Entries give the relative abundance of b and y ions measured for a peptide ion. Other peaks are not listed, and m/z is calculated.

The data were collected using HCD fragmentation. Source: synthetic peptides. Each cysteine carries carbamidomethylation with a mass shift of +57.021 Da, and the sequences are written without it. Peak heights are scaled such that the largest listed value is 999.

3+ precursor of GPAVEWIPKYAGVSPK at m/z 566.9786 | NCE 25
147.113 = 30 <y1>
155.081 = 380 <b2>
226.119 = 320 <b3>
244.166 = 70 <y2>
325.187 = 120 <b4>
331.198 = 40 <y3>
361.198 = 10 <y7++>
425.245 = 20 <y8++>
454.230 = 40 <b5>
473.771 = 330 <y9++>
487.287 = 40 <y5>
530.313 = 120 <y10++>
558.325 = 60 <y6>
623.353 = 190 <y11++>
640.309 = 40 <b6>
687.874 = 649 <y12++>
721.388 = 70 <y7>
737.409 = 629 <y13++>
753.393 = 60 <b7>
772.927 = 999 <y14++>
821.454 = 20 <y15++>
849.483 = 10 <y8>
946.536 = 270 <y9>
1059.620 = 20 <y10>

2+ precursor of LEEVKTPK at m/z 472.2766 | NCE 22
147.113 = 20 <y1>
243.134 = 699 <b2>
244.166 = 110 <y2>
345.213 = 160 <y3>
351.213 = 200 <y6++>
372.177 = 130 <b3>
415.735 = 270 <y7++>
471.245 = 110 <b4>
473.308 = 120 <y4>
572.377 = 200 <y5>
599.340 = 50 <b5>
700.388 = 100 <b6>
701.419 = 999 <y6>
797.440 = 20 <b7>
830.462 = 210 <y7>

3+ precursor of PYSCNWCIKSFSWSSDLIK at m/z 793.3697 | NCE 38
147.113 = 999 <y1>
260.197 = 480 <y2>
261.123 = 779 <b2>
348.155 = 280 <b3>
373.281 = 240 <y3>
488.308 = 110 <y4>
575.340 = 200 <y5>
622.229 = 280 <b5>
649.343 = 80 <y11++>
662.372 = 310 <y6>
808.308 = 220 <b6>
848.451 = 220 <y7>
935.483 = 350 <y8>
1082.552 = 150 <y9>
1169.584 = 440 <y10>
1297.679 = 310 <y11>
1570.793 = 100 <y13>

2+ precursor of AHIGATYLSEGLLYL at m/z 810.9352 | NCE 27
132.102 = 30 <y1>
209.103 = 60 <b2>
295.165 = 999 <y2>
322.187 = 40 <b3>
379.209 = 20 <b4>
408.249 = 80 <y3>
414.224 = 20 <b8++>
450.246 = 40 <b5>
457.740 = 20 <b9++>
522.261 = 30 <b10++>
550.772 = 310 <b11++>
607.314 = 380 <b12++>
663.856 = 210 <b13++>
714.357 = 80 <b7>
745.388 = 50 <b14++>
794.429 = 30 <y7>
827.441 = 240 <b8>
914.473 = 80 <b9>
1043.516 = 110 <b10>
1100.537 = 440 <b11>
1213.621 = 759 <b12>
1299.683 = 20 <y12>
1326.705 = 679 <b13>
1489.769 = 20 <b14>

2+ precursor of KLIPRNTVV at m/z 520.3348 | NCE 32
118.086 = 40 <y1>
217.155 = 10 <y2>
242.186 = 90 <b2>
355.270 = 140 <b3>
412.261 = 60 <b7++>
461.795 = 70 <b8++>
588.346 = 30 <y5>
685.399 = 999 <y6>
798.483 = 549 <y7>
823.515 = 50 <b7>
911.567 = 390 <y8>
922.583 = 50 <b8>

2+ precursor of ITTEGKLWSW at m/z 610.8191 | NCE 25
205.097 = 410 <y1>
215.139 = 779 <b2>
292.129 = 539 <y2>
316.187 = 10 <b3>
445.229 = 50 <b4>
453.229 = 10 <y7++>
478.208 = 60 <y3>
502.251 = 10 <b5>
503.753 = 330 <y8++>
508.774 = 30 <b9++>
554.277 = 120 <y9++>
591.293 = 20 <y4>
630.346 = 60 <b6>
719.388 = 40 <y5>
743.430 = 100 <b7>
776.409 = 460 <y6>
905.452 = 270 <y7>
929.509 = 210 <b8>
1006.499 = 999 <y8>
1016.541 = 190 <b9>
1107.547 = 290 <y9>

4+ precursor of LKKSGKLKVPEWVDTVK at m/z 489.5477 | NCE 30
147.113 = 363 <y1>
242.186 = 272 <b2>
246.181 = 106 <y2>
281.166 = 61 <y5++>
321.719 = 61 <b6++>
328.231 = 45 <b9+++>
347.229 = 227 <y3>
360.581 = 121 <b10+++>
374.205 = 61 <y6++>
403.596 = 257 <b11+++>
462.256 = 999 <y4>
465.622 = 257 <b12+++>
487.253 = 333 <y8++>
491.842 = 166 <b9++>
498.645 = 61 <b13+++>
529.303 = 76 <y14+++>
536.987 = 106 <b14+++>
561.324 = 772 <y5>
570.670 = 136 <b15+++>
572.001 = 257 <y15+++>
604.890 = 620 <b11++>
614.700 = 333 <y16+++>
697.930 = 394 <b12++>
747.404 = 348 <y6>
793.451 = 136 <y14++>
804.977 = 76 <b14++>
876.446 = 76 <y7>
973.499 = 106 <y8>

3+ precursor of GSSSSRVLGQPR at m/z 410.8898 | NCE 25
145.061 = 90 <b2>
272.172 = 50 <y2>
400.230 = 10 <y3>
413.256 = 10 <y7++>
456.772 = 150 <y8++>
457.252 = 110 <y4>
500.288 = 350 <y9++>
543.804 = 999 <y10++>
570.336 = 30 <y5>
587.320 = 10 <y11++>

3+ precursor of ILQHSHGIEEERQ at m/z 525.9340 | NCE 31
147.076 = 86 <y1>
227.175 = 234 <b2>
303.178 = 49 <y2>
358.696 = 74 <b6++>
387.206 = 185 <b7++>
432.220 = 123 <y3>
443.748 = 74 <b8++>
499.239 = 136 <y8++>
508.270 = 111 <b9++>
542.755 = 136 <y9++>
561.263 = 136 <y4>
611.284 = 518 <y10++>
675.313 = 493 <y11++>
690.305 = 481 <y5>
731.855 = 999 <y12++>
773.405 = 99 <b7>
803.389 = 99 <y6>
860.411 = 321 <y7>
997.470 = 111 <y8>
1084.502 = 111 <y9>

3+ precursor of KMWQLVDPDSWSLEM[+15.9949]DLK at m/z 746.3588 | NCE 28
147.113 = 190 <y1>
260.197 = 150 <y2>
375.224 = 60 <y3>
382.697 = 30 <y6++>
446.222 = 50 <b3>
519.252 = 100 <y8++>
522.259 = 110 <y4>
574.281 = 80 <b4>
600.790 = 70 <b10++>
651.302 = 470 <y5>
668.808 = 240 <y11++>
687.365 = 200 <b5>
764.386 = 450 <y6>
786.433 = 360 <b6>
851.418 = 999 <y7>
901.460 = 739 <b7>
1037.497 = 240 <y8>
1113.540 = 190 <b9>
1124.529 = 140 <y9>
1200.572 = 290 <b10>
1239.556 = 50 <y10>
1336.609 = 90 <y11>
1451.636 = 70 <y12>

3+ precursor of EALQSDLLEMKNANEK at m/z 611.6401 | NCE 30
147.113 = 120 <y1>
201.087 = 360 <b2>
276.155 = 50 <y2>
314.171 = 20 <b3>
390.198 = 90 <y3>
417.711 = 90 <y7++>
461.235 = 60 <y4>
482.232 = 70 <y8++>
538.774 = 170 <y9++>
575.278 = 200 <y5>
595.316 = 230 <y10++>
652.829 = 180 <y11++>
696.345 = 999 <y12++>
703.373 = 160 <y6>
760.375 = 390 <y13++>
816.917 = 150 <y14++>
834.414 = 240 <y7>
852.435 = 30 <y15++>
963.456 = 310 <y8>
1076.541 = 120 <y9>
1189.625 = 20 <y10>
1391.683 = 20 <y12>

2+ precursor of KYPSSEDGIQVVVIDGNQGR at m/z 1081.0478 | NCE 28
175.119 = 20 <y1>
292.166 = 20 <b2>
476.250 = 20 <b4>
531.263 = 400 <y5>
646.290 = 140 <y6>
692.325 = 20 <b6>
759.374 = 190 <y7>
807.352 = 220 <b7>
858.443 = 240 <y8>
935.469 = 999 <y18++>
957.511 = 170 <y9>
977.457 = 90 <b9>
1017.000 = 280 <y19++>
1056.580 = 120 <y10>
1105.516 = 50 <b10>
1184.638 = 150 <y11>
1204.584 = 50 <b11>
1303.653 = 70 <b12>
1354.744 = 220 <y13>
1402.721 = 50 <b13>
1469.771 = 70 <y14>
1515.805 = 20 <b14>
1630.832 = 80 <b15>

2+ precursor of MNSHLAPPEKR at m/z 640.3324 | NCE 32
175.119 = 180 <y1>
246.091 = 50 <b2>
303.214 = 290 <y2>
333.123 = 30 <b3>
470.182 = 250 <b4>
474.275 = 190 <y8++>
517.791 = 170 <y9++>
529.309 = 50 <y4>
574.812 = 90 <y10++>
583.266 = 350 <b5>
626.362 = 999 <y5>
654.303 = 350 <b6>
697.399 = 829 <y6>
810.483 = 420 <y7>
947.542 = 60 <y8>
977.451 = 50 <b9>
1034.574 = 70 <y9>

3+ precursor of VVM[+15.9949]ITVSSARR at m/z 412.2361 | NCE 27
175.119 = 50 <y1>
199.144 = 130 <b2>
288.664 = 20 <y5++>
338.198 = 30 <y6++>
346.180 = 60 <b3>
388.722 = 200 <y7++>
445.264 = 430 <y8++>
518.782 = 999 <y9++>
568.316 = 260 <y10++>
576.321 = 30 <y5>
675.390 = 20 <y6>
776.437 = 30 <y7>